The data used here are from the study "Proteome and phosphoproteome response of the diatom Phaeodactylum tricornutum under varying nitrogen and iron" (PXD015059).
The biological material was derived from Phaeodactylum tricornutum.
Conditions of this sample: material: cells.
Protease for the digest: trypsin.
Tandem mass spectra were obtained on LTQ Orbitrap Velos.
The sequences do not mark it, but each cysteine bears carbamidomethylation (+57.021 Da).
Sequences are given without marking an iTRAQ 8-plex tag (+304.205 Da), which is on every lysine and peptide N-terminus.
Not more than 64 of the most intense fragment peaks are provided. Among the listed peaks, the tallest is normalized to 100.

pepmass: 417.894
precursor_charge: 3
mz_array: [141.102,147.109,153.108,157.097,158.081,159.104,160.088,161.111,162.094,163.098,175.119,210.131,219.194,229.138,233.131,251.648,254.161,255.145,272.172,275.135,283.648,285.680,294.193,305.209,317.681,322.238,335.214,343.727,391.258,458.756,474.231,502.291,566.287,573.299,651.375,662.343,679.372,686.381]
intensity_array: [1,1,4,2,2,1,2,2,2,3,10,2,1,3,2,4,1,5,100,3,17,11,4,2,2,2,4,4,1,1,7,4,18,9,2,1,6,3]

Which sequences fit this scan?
{"NM[Oxidation]LVSDPR": "firm"}

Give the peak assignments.
y1 +R	175.12
y2 +P	272.17
y4 +SD	474.23
y5 +V	573.30
y6 +L	686.38
b2 +NM[Oxidation]	566.29
b3 +L	679.37
y2-H2O	254.16
y2-NH3	255.15
b2-CH4SO	502.29
b3-NH3	662.34
a1	391.26
a3	651.38

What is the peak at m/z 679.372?
m/z 679.372 is labelled b3, which refers to the first 3 residues (NML), charge 1+.

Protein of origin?
40S ribosomal protein S16 (PHATRDRAFT_17519, B7FPK3), residues 115 to 122.

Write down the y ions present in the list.
y1, y2, y4, y5 and y6.